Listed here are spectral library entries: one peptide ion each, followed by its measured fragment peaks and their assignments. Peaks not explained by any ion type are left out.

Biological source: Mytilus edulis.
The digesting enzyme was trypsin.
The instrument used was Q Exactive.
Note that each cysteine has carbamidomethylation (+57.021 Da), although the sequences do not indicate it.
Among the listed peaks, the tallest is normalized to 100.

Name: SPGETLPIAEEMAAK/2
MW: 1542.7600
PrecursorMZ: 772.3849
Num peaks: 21
129.102 42 y1-H2O
130.086 13 y1-NH3
147.113 36 y1
157.097 21 a2
185.092 28 b2
201.122 18 y2-NH3
242.112 21 b3
284.123 32 internal-PGE
343.161 13 a4
371.157 8 b4
420.225 7 y4
454.191 7 b5-H2O
540.264 27 internal-PIAEE
549.263 22 y5
567.278 13 b6-H2O
671.302 16 internal-PIAEEM
749.346 13 y7
959.484 100 y9
1072.560 21 y10
1173.605 23 y11
1359.682 16 y13
Certainty: secure, 99%

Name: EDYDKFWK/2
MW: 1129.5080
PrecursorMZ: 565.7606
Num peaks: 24
84.045 24 imm E-H2O
84.081 69 imm K-NH3
102.055 18 a1
120.080 48 imm F
129.102 76 y1-H2O
130.086 40 y1-NH3
136.075 100 imm Y
147.112 41 y1
159.091 34 imm W
217.080 9 a2
227.065 14 b2-H2O
245.076 15 b2
315.180 6 y2-H2O
316.164 11 y2-NH3
333.191 34 y2
391.196 7 internal-DKF
443.724 13 y6^2
480.259 20 y3
501.237 7 y7^2
554.257 10 internal-YDKF
556.750 14 p-H2O^2
608.353 17 y4
723.379 22 y5
780.313 17 b6-H2O
Certainty: secure, 99%

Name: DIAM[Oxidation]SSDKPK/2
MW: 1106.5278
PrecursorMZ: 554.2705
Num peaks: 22
84.081 45 imm K-NH3
86.097 45 imm L/I
88.040 10 a1
129.102 78 y1-H2O
130.086 8 y1-NH3
147.113 21 y1
201.123 100 a2
226.155 9 y2-H2O
229.118 34 b2
244.166 29 y2
300.155 15 b3
372.261 9 y3
404.696 7 y7^2
408.216 9 y8-CH4SO^2
440.215 11 y8^2
574.318 9 y5
643.344 5 y6-H2O
661.352 32 y6
808.390 12 y7
815.425 19 y8-CH4SO
864.375 9 b8
879.426 24 y8
Certainty: secure, 99%

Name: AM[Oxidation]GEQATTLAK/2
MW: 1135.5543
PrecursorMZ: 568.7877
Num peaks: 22
84.045 19 imm E-H2O
84.081 83 imm K-NH3
86.097 49 imm L/I
101.071 19 imm Q
102.055 8 imm E
129.102 100 y1-H2O
130.086 22 y1-NH3
147.113 34 y1
155.081 32 b2-CH4SO
200.138 9 y2-H2O
218.150 22 y2
219.079 26 b2
276.100 9 b3
331.233 9 y3
432.279 15 y4
533.330 14 y5
536.784 11 p-CH4SO^2
560.274 10 p-NH3^2
604.367 21 y6
732.423 19 y7
861.460 10 y8
918.487 63 y9
Certainty: probable, 90%

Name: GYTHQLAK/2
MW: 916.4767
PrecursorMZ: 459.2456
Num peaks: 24
74.061 16 imm T
84.045 22 imm Q-NH3
84.081 100 imm K-NH3
86.097 67 imm L/I
101.071 16 imm Q
110.072 47 imm H
129.102 94 y1-H2O
130.086 49 y1-NH3
136.076 77 imm Y
147.113 61 y1
193.097 81 a2
218.150 21 y2
221.092 19 b2
298.679 15 y5^2
331.235 5 y3
349.202 18 y6^2
367.171 22 internal-THQ
379.209 4 internal-HQL
450.246 6 p-H2O^2
480.256 12 internal-THQL
587.260 12 b5
596.352 22 y5
697.400 24 y6
700.338 4 b6
Certainty: probable, 95%

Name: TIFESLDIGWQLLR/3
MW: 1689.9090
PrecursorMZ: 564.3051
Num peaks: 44
120.080 26 imm F
158.092 3 y1-NH3
159.091 37 imm W
173.128 8 internal-SL-CO
175.118 22 y1
187.143 67 a2
199.179 2 internal-LL-CO
201.122 12 internal-SL
214.154 2 internal-QL-CO
215.138 17 b2
216.113 9 internal-GW-CO
227.173 2 internal-LL
229.117 5 internal-LD
242.149 2 internal-QL
244.107 10 internal-GW
249.123 17 internal-FE-CO
261.158 2 internal-IF
271.174 8 y2-NH3
277.117 23 internal-FE
288.201 14 y2
315.144 3 internal-WQ
316.149 10 internal-SLD
346.137 11 internal-FES-H2O
362.206 8 b3
364.149 14 internal-FES
372.164 8 internal-GWQ
401.285 33 y3
477.231 2 internal-IFES
485.249 2 internal-IGWQ
491.245 5 b4
511.333 6 y4-H2O
512.319 19 y4-NH3
529.344 61 y4
560.269 5 b5-H2O
578.281 3 b5
673.351 2 b6-H2O
715.422 39 y5
755.414 5 y6-NH3
772.443 100 y6
788.381 2 b7-H2O
806.391 6 b7
885.526 21 y7
1000.551 20 y8
1200.668 12 y10
Certainty: probable, 90%